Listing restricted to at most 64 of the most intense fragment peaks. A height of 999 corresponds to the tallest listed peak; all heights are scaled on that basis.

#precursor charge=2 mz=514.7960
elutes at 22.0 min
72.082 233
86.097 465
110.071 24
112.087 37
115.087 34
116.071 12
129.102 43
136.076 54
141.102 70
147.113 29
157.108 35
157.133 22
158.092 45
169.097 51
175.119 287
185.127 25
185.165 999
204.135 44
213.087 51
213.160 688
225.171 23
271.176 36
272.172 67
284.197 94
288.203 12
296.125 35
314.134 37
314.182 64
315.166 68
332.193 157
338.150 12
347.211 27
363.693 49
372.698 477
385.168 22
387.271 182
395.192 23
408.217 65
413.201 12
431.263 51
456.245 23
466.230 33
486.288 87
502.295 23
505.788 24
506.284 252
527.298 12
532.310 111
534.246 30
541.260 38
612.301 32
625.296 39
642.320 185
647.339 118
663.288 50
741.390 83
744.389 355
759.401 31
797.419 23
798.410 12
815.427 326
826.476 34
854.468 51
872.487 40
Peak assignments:
m/z 175.119: y1
m/z 288.203: y2
m/z 387.271: y3
m/z 502.295: y4
m/z 759.401: y6
m/z 872.487: y7
m/z 527.298: b4
m/z 642.320: b5
m/z 741.390: b6
m/z 854.468: b7
m/z 157.108: y1-H2O
m/z 158.092: y1-NH3
m/z 271.176: y2-NH3
m/z 625.296: b5-NH3
m/z 826.476: a7
m/z 505.788: parent-H2O²⁺
m/z 506.284: parent-NH3²⁺
m/z 72.082: V immonium
m/z 86.097: L/I immonium
m/z 112.087: R-NH3 immonium
Interpretation: RLQEDVLR
Assignment confidence: 0.95
Molecular formula: C43H77N15O14; Monoisotopic mass: 1027.5774 Da; Order not shown by the fragments: Q3-E4
Another precursor seems to contribute: VIAPDTVQGK (2+), giving y1 147.113, y2 204.135, b2 213.160, b3 284.197, y3 332.193, y4 431.263, y5 532.310, y6 647.339, y7 744.389, y8 815.427

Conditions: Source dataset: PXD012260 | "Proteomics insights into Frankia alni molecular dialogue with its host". Organism: Frankia alni ACN14a. Enzyme: trypsin. The mass spectrometer used for acquisition was Q Exactive.